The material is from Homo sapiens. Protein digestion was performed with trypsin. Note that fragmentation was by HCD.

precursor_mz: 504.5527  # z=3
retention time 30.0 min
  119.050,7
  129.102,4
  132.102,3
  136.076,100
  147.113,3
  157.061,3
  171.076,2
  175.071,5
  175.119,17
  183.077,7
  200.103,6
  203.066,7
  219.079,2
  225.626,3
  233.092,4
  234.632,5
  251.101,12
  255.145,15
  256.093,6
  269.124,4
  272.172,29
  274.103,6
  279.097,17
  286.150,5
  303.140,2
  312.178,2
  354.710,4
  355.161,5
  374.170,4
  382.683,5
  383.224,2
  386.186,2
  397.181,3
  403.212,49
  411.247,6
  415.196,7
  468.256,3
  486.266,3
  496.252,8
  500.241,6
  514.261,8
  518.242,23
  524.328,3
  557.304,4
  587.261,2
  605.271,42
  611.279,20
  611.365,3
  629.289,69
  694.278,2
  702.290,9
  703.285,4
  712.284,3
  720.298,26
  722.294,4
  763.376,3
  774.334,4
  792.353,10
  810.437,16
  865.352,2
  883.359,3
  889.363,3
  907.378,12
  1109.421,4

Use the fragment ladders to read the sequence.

Converting the precursor at m/z 504.5527 (3+) to neutral mass gives 1510.636 Da.

In the y series, reading runs from the C-terminus and begins at water plus a proton (19.018):
y1 175.119: +156.101 = R
y2 272.172: +97.053 = P
y3 403.212: +131.040 = M
y4 518.242: +115.030 = D
y5 605.271: +87.029 = S
y6 720.298: +115.027 = D
y7 883.359: +163.061 = Y
Final y -> MH+: 628.28 = unidentified residues

The b ions, taken from the N-terminus, build up from a proton (1.007):
b2 286.150: +285.143 = a gap that could be E + R, or V + W
b3 415.196: +129.046 = E
b4 514.261: +99.065 = V
b5 629.289: +115.028 = D
b6 792.353: +163.064 = Y
b7 907.378: +115.025 = D

Together the steps give [285.143 Da]EVDYDSDMPR, with each open stretch written as its mass.

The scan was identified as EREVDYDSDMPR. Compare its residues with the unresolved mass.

ER weighs 285.144, for the gap of 285.143.
Calculated mass 1510.636 Da; observed 1510.636 Da.

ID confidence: 0.99
Ions assigned:
136.076 immonium Y
175.071 DS-CO internal
175.119 y1
203.066 DS internal
251.101 DY-CO internal
255.145 y2-NH3
269.124 b2-NH3
272.172 y2
279.097 DY internal
286.150 b2
303.140 y5²⁺
386.186 y3-NH3
397.181 b3-H2O
403.212 y3
415.196 b3
486.266 a4
496.252 b4-H2O
514.261 b4
518.242 y4
587.261 y5-H2O
605.271 y5
611.279 b5-H2O
629.289 b5
702.290 y6-H2O
720.298 y6
774.334 b6-H2O
792.353 b6
865.352 y7-H2O
883.359 y7
889.363 b7-H2O
907.378 b7